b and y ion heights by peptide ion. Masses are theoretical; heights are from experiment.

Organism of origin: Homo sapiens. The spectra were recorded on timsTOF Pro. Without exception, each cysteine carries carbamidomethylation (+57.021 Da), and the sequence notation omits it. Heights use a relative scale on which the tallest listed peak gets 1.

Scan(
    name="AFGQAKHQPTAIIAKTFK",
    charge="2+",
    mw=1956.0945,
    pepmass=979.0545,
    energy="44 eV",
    peak_mz=[294.181,395.229,404.193,475.230,523.324,594.361,603.325,707.445,740.384,868.442,891.566,1089.667,1217.725,1250.664,1354.784,1363.748,1434.785],
    intensity=[0.39,0.52,0.88,0.39,0.78,0.97,0.39,0.17,0.77,0.16,0.52,0.17,0.17,1.00,0.50,0.83,0.17],
    assignment=["y2","y3","b4","b5","y4","y5","b6","y6","b7","b8","y8","y10","y11","b12","y12","b13","b14"]
)

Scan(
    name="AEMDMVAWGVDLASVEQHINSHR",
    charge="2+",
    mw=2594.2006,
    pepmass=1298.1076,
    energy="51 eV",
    peak_mz=[399.210,447.154,513.253,578.195,626.337,677.263,748.300,891.454,934.380,991.401,1119.565,1206.597,1277.635,1390.719,1476.650,1505.745,1604.814,1661.835],
    intensity=[0.16,0.74,0.73,0.90,0.33,0.53,1.00,0.47,0.67,0.17,0.16,0.34,0.14,0.14,0.87,0.19,0.16,0.46],
    assignment=["y3","b4","y4","b5","y5","b6","b7","y7","b8","b9","y9","y10","y11","y12","b14","y13","y14","y15"]
)

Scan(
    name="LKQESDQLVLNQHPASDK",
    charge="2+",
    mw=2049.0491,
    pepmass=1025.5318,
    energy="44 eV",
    peak_mz=[349.172,517.262,701.346,829.405,896.422,1041.557],
    intensity=[0.80,1.00,0.75,0.38,0.82,0.17],
    assignment=["y3","y5","b6","b7","y8","b9"]
)

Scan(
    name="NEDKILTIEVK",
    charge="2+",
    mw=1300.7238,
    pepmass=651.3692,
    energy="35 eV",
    peak_mz=[244.093,246.181,359.120,487.215,488.308,589.356,600.299,702.440,713.383,814.430,815.524,927.515,943.619,1056.557,1058.646,1187.688],
    intensity=[0.07,0.45,0.27,0.81,0.51,0.27,0.29,1.00,0.18,0.22,0.41,0.07,0.26,0.24,0.15,0.20],
    assignment=["b2","y2","b3","b4","y4","y5","b5","y6","b6","b7","y7","b8","y8","b9","y9","y10"]
)

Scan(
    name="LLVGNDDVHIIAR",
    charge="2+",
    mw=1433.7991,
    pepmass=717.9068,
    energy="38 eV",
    peak_mz=[227.175,326.244,359.240,383.265,472.324,497.308,609.383,612.335,708.452,727.362,823.478,938.505,963.489,1052.548,1076.573,1109.570,1189.658,1208.638,1321.722],
    intensity=[0.31,0.06,0.93,0.17,0.19,0.16,1.00,0.27,0.59,0.05,0.47,0.28,0.05,0.37,0.11,0.37,0.11,0.20,0.12],
    assignment=["b2","b3","y3","b4","y4","b5","y5","b6","y6","b7","y7","y8","b9","y9","b10","y10","b11","y11","y12"]
)

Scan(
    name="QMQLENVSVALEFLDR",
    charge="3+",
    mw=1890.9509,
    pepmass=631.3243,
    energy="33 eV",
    peak_mz=[290.146,388.165,396.716,403.230,501.249,550.298,630.292,631.841,679.341,744.334,792.425,863.462,882.453,930.435,962.531,1049.563,1602.820],
    intensity=[0.35,0.29,0.44,0.26,0.20,0.94,1.00,0.29,0.52,0.48,0.55,0.90,0.18,0.29,0.30,0.51,0.08],
    assignment=["y2","b3","y6++","y3","b4","y4","b5","y11++","y5","b6","y6","y7","y15++","b8","y8","y9","b14"]
)

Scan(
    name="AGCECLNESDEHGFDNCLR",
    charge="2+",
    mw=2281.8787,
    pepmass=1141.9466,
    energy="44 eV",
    peak_mz=[418.139,448.234,562.277,578.170,677.304,881.393,1018.452,1021.371,1136.398,1147.495],
    intensity=[0.73,0.17,0.46,0.81,0.37,0.85,1.00,0.76,0.53,0.41],
    assignment=["b4","y3","y4","b5","y5","y7","y8","b9","b10","y9"]
)

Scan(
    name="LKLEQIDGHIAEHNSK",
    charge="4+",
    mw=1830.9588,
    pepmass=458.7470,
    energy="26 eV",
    peak_mz=[234.145,242.186,243.127,348.188,355.270,399.709,420.745,468.238,485.247,496.749,517.785,554.263,610.805,612.372,614.289,674.834,685.326,739.355,798.410,935.469,992.491,1107.518],
    intensity=[0.51,0.21,0.95,0.56,0.62,0.98,0.39,0.81,0.85,0.55,0.54,0.88,1.00,0.67,0.55,0.67,0.40,0.38,0.41,0.22,0.30,0.20],
    assignment=["y2","b2","y4++","y3","b3","y7++","b7++","y8++","y4","y9++","b9++","y10++","y11++","b5","y5","y12++","y6","y13++","y7","y8","y9","y10"]
)

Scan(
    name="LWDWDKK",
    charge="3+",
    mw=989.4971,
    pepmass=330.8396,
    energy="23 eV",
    peak_mz=[275.208,300.171,390.235,415.198,576.314,691.341],
    intensity=[0.83,0.66,1.00,0.19,0.63,0.78],
    assignment=["y2","b2","y3","b3","y4","y5"]
)